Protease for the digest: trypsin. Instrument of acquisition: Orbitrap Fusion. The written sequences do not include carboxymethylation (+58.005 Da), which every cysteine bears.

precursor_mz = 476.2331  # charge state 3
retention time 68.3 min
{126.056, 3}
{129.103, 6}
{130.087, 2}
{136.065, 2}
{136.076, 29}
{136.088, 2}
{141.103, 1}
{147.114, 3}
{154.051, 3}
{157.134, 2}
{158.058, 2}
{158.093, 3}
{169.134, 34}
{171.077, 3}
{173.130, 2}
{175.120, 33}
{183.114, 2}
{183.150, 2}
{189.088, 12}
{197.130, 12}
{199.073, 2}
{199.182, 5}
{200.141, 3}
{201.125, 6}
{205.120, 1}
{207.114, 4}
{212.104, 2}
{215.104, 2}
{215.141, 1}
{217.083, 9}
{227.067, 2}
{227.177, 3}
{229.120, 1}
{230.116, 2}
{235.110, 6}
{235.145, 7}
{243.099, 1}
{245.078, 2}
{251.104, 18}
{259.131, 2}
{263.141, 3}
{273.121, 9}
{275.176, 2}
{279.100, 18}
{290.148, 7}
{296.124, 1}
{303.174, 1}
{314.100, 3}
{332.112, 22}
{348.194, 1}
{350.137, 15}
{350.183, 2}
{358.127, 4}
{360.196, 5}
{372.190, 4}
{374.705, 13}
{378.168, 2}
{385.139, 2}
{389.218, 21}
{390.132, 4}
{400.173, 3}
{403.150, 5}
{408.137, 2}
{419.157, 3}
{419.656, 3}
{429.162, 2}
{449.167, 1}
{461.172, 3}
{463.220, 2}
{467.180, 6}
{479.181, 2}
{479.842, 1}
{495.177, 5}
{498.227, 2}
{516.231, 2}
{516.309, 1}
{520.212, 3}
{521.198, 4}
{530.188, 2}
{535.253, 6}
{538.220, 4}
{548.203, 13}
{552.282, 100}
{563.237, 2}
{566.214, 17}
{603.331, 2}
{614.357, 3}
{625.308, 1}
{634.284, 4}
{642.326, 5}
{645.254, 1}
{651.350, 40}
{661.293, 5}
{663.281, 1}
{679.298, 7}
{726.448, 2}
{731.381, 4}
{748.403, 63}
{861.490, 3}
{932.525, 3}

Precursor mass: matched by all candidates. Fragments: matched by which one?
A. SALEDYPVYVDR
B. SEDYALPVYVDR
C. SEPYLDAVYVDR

B, that is, SEDYALPVYVDR. Matching b and y ions: 9 for A, 14 for B and 6 for C.

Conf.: confident
Fragment ions: 136.076 -> immonium Y, 158.093 -> y1-NH3, 169.134 -> int. PV-CO, 175.120 -> y1, 189.088 -> a2, 197.130 -> int. PV, 199.073 -> b2-H2O, 207.114 -> int. YA-CO, 215.104 -> int. VD, 217.083 -> b2, 227.067 -> int. ED-H2O, 235.110 -> int. YA, 235.145 -> int. VY-CO, 245.078 -> int. ED, 251.104 -> int. DY-CO, 263.141 -> int. VY, 273.121 -> y2-NH3, 279.100 -> int. DY, 290.148 -> y2, 314.100 -> b3-H2O, 332.112 -> b3, 348.194 -> int. YAL, 350.137 -> int. DYA, 360.196 -> int. PVY, 372.190 -> y3-NH3, 374.705 -> y6++, 378.168 -> int. YVD, 389.218 -> y3, 463.220 -> int. DYAL, 467.180 -> a4, 479.181 -> int. EDYA, 495.177 -> b4, 535.253 -> y4-NH3, 538.220 -> a5, 548.203 -> b5-H2O, 552.282 -> y4, 566.214 -> b5, 651.350 -> y5, 661.293 -> b6-H2O, 679.298 -> b6, 731.381 -> y6-NH3, 748.403 -> y6, 861.490 -> y7, 932.525 -> y8